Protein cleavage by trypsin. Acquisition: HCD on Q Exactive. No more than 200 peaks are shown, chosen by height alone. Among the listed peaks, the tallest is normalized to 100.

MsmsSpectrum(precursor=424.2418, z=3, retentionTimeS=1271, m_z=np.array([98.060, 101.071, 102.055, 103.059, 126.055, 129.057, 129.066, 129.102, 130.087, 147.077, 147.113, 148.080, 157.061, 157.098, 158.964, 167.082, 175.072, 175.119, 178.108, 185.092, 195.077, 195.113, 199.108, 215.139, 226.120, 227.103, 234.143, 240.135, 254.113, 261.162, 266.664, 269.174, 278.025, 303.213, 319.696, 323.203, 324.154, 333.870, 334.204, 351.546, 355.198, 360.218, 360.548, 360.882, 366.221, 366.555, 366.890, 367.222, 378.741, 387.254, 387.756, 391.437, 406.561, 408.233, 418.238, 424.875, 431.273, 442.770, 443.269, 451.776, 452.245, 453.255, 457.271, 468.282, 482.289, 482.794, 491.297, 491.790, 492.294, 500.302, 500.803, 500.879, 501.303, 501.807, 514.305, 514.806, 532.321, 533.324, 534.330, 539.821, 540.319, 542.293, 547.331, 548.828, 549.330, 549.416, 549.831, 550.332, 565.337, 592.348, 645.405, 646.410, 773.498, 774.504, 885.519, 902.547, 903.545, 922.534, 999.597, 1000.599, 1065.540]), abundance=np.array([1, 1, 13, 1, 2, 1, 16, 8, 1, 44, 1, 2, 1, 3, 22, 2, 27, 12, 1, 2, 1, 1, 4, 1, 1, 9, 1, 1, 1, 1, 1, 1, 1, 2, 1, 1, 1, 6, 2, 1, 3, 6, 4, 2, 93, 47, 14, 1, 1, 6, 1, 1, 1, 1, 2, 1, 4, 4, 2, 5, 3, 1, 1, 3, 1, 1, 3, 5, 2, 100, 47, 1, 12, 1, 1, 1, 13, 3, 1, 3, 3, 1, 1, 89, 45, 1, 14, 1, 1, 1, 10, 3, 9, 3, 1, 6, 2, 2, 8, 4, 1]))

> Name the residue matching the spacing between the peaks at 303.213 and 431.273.
That is a gap of 128.060, so it matches glutamine (Q) (residue mass 128.059).

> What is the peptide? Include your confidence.
SSPPEKITQKR (prob. 0.99)

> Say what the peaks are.
101.071 = imm Q; 102.055 = imm E; 103.059 = imm E 13C; 147.077 = a2; 148.080 = a2 13C; 157.061 = b2-18; 157.098 = internal SP-28; 167.082 = internal SP-18; 175.072 = b2; 175.119 = y1; 185.092 = internal SP; 195.113 = internal PP; 199.108 = internal PE-28; 215.139 = internal IT; 227.103 = internal PE; 254.113 = b3-18; 266.664 = y4^2+; 303.213 = y2; 323.203 = y5^2+; 324.154 = internal PPE; 333.870 = y8^3+; 334.204 = y8^3+ 13C; 355.198 = internal PEK; 366.221 = y9^3+; 366.555 = y9^3+ 13C; 366.890 = y9^3+ 13C2; 367.222 = y9^3+ 13C3; 378.741 = y6-17^2+; 387.254 = y6^2+; 387.756 = y6^2+ 13C; 418.238 = p-18^3+; 431.273 = y3; 442.770 = y7-18^2+; 443.269 = y7-18^2+ 13C; 451.776 = y7^2+; 468.282 = internal PEKI; 491.297 = y8-18^2+; 491.790 = y8-17^2+; 492.294 = y8-17^2+ 13C; 500.302 = y8^2+; 500.803 = y8^2+ 13C; 501.303 = y8^2+ 13C2; 501.807 = y8^2+ 13C3; 532.321 = y4; 533.324 = y4 13C; 534.330 = y4 13C2; 539.821 = y9-18^2+; 540.319 = y9-18^2+ 13C; 548.828 = y9^2+; 549.330 = y9^2+ 13C; 549.831 = y9^2+ 13C2; 550.332 = y9^2+ 13C3; 565.337 = internal PPEKI; 592.348 = y10^2+; 645.405 = y5; 646.410 = y5 13C; 773.498 = y6; 774.504 = y6 13C; 885.519 = y7-17; 902.547 = y7; 903.545 = y7 13C; 999.597 = y8; 1000.599 = y8 13C